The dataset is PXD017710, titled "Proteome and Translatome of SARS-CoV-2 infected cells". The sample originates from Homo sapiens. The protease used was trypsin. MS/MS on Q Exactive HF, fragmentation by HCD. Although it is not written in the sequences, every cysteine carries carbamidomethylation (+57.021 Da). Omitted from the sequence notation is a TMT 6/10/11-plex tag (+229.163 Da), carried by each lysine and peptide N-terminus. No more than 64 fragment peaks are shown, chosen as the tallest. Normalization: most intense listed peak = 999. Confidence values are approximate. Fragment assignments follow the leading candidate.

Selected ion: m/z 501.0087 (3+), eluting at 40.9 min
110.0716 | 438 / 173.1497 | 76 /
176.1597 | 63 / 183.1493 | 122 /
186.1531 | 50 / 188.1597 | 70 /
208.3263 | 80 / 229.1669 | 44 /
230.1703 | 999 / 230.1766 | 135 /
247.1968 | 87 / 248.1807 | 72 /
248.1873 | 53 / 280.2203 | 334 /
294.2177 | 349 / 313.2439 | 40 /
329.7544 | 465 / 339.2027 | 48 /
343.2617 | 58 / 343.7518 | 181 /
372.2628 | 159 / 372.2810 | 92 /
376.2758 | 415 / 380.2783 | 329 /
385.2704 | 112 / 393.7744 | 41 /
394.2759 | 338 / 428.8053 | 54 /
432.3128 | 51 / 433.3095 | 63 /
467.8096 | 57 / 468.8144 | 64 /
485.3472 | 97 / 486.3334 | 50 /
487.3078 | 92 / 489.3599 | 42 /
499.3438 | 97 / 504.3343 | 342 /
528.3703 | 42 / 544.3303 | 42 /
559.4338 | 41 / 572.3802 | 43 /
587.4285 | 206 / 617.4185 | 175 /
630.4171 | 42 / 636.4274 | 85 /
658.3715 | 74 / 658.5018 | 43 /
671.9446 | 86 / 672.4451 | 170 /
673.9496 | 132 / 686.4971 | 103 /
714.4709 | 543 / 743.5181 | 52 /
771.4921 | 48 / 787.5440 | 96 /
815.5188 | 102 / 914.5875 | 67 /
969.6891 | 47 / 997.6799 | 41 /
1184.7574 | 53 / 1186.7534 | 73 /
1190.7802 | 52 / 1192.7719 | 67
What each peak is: 376.2758 [y_1 +K], 504.3343 [y_2 +Q], 617.4185 [y_3 +L], 714.4709 [y_4 +P], 815.5188 [y_5 +T], 914.5875 [y_6 +V], 587.4285 [b_1 +K], 294.2177 [b_1^2], 686.4971 [b_2 +V], 343.7518 [b_2^2], 787.5440 [b_3 +T], 394.2759 [b_3^2], 997.6799 [b_5 +PL], 499.3438 [b_5^2], 487.3078 [y_2-NH3], 385.2704 [b_3-H2O^2], 559.4338 [a_1], 658.5018 [a_2], 969.6891 [a_5], 339.2027 [PLQ internal], 230.1703 [tag ion]
Sequence: KVTPLQK, high
PTMs: only the fixed ones
Calculated mass: 1500.0008 Da
Precursor mass error: +2.3 ppm
Explained intensity: 51%
Cleavages seen: 6 of 6
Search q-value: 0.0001
From protein: FAST kinase domain-containing protein 4 (TBRG4, Q969Z0)
Position in protein: 488-494
Organism: Homo sapiens
Measured neutral mass: 1500.004 Da
Residues the ladder does not order: none